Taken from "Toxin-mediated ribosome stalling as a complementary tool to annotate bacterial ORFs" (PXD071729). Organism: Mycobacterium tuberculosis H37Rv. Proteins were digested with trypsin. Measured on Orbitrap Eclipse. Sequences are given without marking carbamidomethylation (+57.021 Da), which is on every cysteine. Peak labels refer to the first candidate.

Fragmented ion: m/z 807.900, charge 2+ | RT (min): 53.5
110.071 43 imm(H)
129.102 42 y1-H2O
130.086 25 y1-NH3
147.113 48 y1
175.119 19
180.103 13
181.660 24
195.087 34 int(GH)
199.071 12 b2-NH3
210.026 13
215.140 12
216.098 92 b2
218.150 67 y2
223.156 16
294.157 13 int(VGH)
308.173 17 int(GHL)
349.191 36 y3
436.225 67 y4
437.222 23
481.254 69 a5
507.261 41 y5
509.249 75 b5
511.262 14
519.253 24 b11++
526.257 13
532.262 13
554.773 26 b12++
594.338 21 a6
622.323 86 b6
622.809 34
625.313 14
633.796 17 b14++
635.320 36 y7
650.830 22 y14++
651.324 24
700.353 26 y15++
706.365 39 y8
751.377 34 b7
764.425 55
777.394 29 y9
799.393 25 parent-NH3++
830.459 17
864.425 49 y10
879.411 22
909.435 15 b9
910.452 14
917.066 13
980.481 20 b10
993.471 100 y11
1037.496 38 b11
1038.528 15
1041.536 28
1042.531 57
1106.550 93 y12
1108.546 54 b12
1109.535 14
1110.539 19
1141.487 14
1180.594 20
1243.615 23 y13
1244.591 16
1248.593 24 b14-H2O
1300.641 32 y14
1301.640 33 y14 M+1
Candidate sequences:
* TNVGHLESAAGAASMAK [99%]
Modifications: none; Molecular formula: C66H111N21O24S; Theoretical neutral mass: 1613.7832 Da; Cleavages seen: 15 of 16; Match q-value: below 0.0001; Protein match: Polyketide synthase Pks13 (pks13, I6X8D2); Protein's organism: Mycobacterium tuberculosis; Stretches of unproven order: T1-N2